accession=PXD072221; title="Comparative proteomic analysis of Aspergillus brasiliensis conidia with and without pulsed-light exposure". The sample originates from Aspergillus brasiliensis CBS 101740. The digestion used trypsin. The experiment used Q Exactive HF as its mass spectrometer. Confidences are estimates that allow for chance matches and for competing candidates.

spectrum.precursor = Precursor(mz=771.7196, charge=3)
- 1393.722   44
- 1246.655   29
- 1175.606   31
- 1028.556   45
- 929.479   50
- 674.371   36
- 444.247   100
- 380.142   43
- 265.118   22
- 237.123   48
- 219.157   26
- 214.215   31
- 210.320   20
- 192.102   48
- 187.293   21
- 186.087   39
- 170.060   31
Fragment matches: 444.247 (y4); 929.479 (y8); 1028.556 (y9); 1175.606 (y10); 1246.655 (y11); 1393.722 (y12); 265.118 (b2); 380.142 (b3); 237.123 (a2); 186.087 (internal-GQ)
Peptide matches:
1. YTDAGQGQVFAFVDELKPAEK (prob. 90%)
Modified residues: none
Molecular formula: C105H157N25O34
Calculated monoisotopic mass: 2312.1325 Da
Matched intensity: 68%
Bond coverage: 8 of 20
From protein: UDP-N-acetylglucosamine diphosphorylase (ASPBRDRAFT_48891, A0A1L9U4I9)
Location: 37-57
Neutral mass: 2312.137 Da
Residues the ladder does not order: Y1-T2, A4-V9, D14-K17, P18-K21